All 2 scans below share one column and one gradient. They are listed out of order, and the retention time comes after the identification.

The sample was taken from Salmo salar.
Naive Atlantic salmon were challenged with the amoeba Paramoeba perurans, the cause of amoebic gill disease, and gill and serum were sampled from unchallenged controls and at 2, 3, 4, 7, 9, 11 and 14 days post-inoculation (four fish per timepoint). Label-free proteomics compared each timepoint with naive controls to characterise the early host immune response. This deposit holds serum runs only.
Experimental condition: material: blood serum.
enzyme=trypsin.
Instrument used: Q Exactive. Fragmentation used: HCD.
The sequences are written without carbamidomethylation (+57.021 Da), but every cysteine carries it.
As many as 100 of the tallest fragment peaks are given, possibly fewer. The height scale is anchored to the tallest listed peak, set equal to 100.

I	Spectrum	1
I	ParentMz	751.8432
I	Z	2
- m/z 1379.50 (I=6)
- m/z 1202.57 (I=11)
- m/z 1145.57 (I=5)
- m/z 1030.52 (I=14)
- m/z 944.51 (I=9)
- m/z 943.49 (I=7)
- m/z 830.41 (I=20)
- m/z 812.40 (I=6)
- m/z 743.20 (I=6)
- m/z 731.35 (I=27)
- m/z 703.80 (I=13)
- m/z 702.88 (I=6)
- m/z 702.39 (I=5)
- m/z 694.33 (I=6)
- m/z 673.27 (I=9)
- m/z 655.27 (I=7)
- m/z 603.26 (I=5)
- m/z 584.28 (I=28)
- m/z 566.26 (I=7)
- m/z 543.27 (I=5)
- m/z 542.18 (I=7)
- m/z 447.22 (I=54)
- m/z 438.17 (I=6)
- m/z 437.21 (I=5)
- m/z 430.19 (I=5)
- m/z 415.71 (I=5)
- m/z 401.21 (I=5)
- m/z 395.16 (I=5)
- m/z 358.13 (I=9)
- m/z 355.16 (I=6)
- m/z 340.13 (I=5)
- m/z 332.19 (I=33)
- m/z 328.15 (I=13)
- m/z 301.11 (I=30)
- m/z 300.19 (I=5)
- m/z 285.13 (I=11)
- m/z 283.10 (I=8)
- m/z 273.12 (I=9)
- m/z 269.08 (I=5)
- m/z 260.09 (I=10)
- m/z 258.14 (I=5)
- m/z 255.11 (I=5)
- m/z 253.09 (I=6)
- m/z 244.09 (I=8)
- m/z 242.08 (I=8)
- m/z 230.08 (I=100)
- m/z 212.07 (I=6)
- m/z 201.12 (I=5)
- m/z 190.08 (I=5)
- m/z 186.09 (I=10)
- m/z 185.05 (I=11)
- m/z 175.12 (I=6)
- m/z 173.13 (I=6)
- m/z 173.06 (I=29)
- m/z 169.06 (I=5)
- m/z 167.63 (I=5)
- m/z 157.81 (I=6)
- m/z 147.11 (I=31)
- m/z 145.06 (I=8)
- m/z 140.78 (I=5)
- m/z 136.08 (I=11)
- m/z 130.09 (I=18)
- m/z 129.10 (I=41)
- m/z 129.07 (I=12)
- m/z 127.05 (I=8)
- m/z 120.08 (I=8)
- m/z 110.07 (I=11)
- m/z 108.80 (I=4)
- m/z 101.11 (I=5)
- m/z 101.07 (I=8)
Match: DGGAGDSLVFHN[+0.9840]GQK
Match confidence: 98%
Annotated peaks: 147.11 y1; 332.19 y3; 447.22 y4; 584.28 y5; 731.35 y6; 830.41 y7; 415.71 y7(2+); 943.49 y8; 1030.52 y9; 1145.57 y10; 1202.57 y11; 694.33 y14(2+); 173.06 b2; 230.08 b3; 301.11 b4; 358.13 b5; 673.27 b8; 129.10 y1-18; 130.09 y1-17; 258.14 y2-17; 430.19 y4-17; 212.07 b3-18; 283.10 b4-18; 340.13 b5-18; 542.18 b7-18; 655.27 b8-18; 145.06 a2; 273.12 a4; 129.07 int(GA); 173.13 int(SL-28); 186.09 int(GQ); 201.12 int(SL); 242.08 int(GDS-18); 244.09 int(AGD); 253.09 int(HN[+0.9840]); 260.09 int(GDS); 285.13 int(FH); 300.19 int(SLV); 438.17 int(HN[+0.9840]GQ); 101.07 immonium Q; 101.11 immonium K; 110.07 immonium H; 120.08 immonium F
Eluted at 24.1 min

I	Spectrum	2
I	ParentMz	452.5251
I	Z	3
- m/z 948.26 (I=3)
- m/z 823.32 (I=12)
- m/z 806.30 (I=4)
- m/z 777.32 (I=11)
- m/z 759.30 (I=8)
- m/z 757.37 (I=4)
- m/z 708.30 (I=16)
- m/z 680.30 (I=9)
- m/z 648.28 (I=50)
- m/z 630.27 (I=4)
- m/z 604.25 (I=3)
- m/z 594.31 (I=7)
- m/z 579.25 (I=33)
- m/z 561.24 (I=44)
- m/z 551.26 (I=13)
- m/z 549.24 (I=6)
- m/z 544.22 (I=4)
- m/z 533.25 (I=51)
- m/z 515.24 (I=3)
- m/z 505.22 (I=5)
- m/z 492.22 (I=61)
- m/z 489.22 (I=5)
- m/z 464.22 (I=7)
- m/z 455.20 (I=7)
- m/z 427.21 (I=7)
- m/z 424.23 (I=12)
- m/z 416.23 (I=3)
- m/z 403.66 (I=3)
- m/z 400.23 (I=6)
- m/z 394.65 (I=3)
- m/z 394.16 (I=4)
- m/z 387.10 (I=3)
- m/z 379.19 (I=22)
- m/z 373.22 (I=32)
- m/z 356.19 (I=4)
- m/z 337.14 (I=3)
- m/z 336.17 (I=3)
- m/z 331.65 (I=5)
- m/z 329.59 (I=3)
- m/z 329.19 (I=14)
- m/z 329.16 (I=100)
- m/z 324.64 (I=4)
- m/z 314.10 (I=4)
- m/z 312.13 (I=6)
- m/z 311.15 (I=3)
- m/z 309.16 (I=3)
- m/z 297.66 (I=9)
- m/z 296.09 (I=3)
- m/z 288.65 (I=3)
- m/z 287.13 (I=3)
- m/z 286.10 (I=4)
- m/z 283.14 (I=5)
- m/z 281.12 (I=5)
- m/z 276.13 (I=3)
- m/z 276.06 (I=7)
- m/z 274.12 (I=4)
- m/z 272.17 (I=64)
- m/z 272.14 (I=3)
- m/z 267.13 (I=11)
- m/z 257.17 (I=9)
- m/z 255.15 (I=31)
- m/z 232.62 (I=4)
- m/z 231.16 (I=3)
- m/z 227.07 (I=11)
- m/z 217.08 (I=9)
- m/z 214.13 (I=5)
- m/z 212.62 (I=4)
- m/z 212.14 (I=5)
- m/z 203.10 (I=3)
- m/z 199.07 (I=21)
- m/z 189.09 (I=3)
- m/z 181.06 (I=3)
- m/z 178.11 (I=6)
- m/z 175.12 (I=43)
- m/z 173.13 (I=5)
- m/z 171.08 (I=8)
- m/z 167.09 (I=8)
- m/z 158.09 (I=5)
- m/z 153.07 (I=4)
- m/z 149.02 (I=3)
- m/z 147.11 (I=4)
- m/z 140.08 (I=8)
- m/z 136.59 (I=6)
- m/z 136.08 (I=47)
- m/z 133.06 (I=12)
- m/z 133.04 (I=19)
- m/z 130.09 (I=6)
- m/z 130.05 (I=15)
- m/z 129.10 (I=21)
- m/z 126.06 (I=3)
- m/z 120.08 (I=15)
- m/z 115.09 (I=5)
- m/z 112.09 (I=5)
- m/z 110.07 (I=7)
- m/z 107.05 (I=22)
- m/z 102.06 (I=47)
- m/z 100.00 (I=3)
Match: RGDYSEDCTPR
Match confidence: 99%
Annotated peaks: 175.12 y1; 272.17 y2; 136.59 y2(2+); 373.22 y3; 533.25 y4; 267.13 y4(2+); 648.28 y5; 777.32 y6; 214.13 b2; 329.16 b3; 492.22 b4; 579.25 b5; 708.30 b6; 823.32 b7; 158.09 y1-17; 255.15 y2-17; 356.19 y3-17; 178.11 y3-18(2+); 515.24 y4-18; 630.27 y5-18; 759.30 y6-18; 311.15 b3-18; 312.13 b3-17; 561.24 b5-18; 281.12 b5-18(2+); 464.22 a4; 551.26 a5; 680.30 a6; 189.09 int(SE-28); 199.07 int(SE-18); 217.08 int(SE); 276.06 int(DC); 102.06 immonium E; 112.09 immonium R-17; 133.04 immonium C(cam); 136.08 immonium Y
Eluted at 10.3 min